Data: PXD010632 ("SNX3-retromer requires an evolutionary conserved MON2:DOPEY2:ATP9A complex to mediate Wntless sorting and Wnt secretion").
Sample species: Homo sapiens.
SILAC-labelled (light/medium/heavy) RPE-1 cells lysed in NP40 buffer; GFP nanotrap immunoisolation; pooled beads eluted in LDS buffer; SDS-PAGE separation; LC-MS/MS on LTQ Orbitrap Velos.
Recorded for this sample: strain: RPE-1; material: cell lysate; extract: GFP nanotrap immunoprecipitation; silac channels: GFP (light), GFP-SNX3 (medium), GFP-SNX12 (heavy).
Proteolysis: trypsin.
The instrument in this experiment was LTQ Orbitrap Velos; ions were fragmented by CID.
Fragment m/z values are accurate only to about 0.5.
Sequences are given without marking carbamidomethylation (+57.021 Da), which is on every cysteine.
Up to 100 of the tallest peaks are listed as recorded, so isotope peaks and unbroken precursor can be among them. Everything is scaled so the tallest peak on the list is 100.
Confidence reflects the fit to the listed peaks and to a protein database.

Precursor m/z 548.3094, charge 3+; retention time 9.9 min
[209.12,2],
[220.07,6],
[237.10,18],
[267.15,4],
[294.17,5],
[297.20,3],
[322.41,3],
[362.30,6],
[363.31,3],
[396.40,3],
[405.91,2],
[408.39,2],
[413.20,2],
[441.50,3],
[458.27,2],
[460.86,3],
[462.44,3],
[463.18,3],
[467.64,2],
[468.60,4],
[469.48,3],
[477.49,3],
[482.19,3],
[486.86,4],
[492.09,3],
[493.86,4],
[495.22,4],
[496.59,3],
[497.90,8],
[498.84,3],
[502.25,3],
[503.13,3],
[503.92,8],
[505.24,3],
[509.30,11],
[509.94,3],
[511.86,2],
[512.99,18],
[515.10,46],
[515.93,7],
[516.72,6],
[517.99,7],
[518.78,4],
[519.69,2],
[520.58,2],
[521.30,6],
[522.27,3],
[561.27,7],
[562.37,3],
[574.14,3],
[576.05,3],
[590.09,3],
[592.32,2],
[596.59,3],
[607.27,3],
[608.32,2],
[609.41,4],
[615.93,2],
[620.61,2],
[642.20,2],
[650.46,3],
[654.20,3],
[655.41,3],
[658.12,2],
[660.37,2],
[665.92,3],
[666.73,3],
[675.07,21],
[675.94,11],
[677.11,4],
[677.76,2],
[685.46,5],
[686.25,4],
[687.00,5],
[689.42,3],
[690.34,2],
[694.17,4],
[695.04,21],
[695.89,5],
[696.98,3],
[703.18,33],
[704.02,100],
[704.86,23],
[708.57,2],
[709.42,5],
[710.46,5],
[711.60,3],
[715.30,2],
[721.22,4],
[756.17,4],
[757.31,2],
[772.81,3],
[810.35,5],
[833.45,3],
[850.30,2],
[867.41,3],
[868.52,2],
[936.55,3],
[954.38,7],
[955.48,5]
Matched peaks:
362.30	y3
709.42	y6
867.41	y8
675.07	y13^2
704.02	y14^2
237.10	b2
294.17	b3
561.27	b6
689.42	b7
833.45	b9
695.04	y14-18^2
209.12	a2
509.30	b11-18^2 or y15-18^3
562.37	b6 iso1
Candidate peptides:
* VHGPGIQSGTTNK[+4.0251]PNK[+4.0251] [almost certain]
Modified residues: a SILAC label on K13 and a SILAC label on K16 | Molecular formula: C69H107[2H]8N23O23 | Mass error: +1.5 ppm | Matched intensity: 34% | Cleavages seen: 8 of 15 | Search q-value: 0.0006 | Protein match: Filamin-A (FLNA, P21333) | Location: 1360-1375 | Species: Homo sapiens | Measured neutral mass: 1641.906 Da